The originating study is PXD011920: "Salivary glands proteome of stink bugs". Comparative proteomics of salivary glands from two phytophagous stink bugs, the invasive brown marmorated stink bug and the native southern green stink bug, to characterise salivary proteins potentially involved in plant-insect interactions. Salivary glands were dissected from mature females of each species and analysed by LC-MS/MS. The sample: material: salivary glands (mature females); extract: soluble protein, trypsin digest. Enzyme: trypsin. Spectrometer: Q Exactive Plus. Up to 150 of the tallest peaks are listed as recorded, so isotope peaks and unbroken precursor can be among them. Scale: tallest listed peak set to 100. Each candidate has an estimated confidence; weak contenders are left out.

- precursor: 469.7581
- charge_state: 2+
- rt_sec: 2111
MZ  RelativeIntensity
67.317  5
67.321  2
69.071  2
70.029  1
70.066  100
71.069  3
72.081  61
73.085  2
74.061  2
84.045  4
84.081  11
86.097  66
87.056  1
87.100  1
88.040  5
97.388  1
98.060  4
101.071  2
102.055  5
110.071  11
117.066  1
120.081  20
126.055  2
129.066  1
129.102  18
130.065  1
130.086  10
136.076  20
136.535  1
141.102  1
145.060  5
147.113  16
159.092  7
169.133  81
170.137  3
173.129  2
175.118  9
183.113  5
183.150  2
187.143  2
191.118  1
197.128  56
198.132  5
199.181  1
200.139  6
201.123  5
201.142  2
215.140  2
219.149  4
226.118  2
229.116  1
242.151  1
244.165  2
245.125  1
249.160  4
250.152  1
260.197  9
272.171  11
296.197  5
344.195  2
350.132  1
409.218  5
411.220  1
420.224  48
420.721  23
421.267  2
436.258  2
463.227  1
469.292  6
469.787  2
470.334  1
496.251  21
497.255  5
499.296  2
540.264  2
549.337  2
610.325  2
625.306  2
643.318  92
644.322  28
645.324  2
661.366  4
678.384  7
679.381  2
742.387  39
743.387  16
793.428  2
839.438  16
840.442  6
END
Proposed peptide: VPVFSFSR
Probability: 0.99
PTMs: none | Chemical formula: C45H67N11O11 | Backbone bonds with an ion: 6 of 7
What each peak is:
mz,ion
70.066,Imm-P
71.069,Imm-P iso1
72.081,Imm-V
73.085,Imm-V iso1
120.081,Imm-F
169.133,a2
170.137,a2 iso1
175.118,y1
197.128,b2
198.132,b2 iso1
245.125,y2-NH3
296.197,b3
344.195,PVF internal
409.218,y3
411.220,y7-H2O^2+
420.224,y7^2+
496.251,y4
497.255,y4 iso1
625.306,y5-H2O
643.318,y5
644.322,y5 iso1
645.324,y5 iso2
742.387,y6
743.387,y6 iso1
839.438,y7
840.442,y7 iso1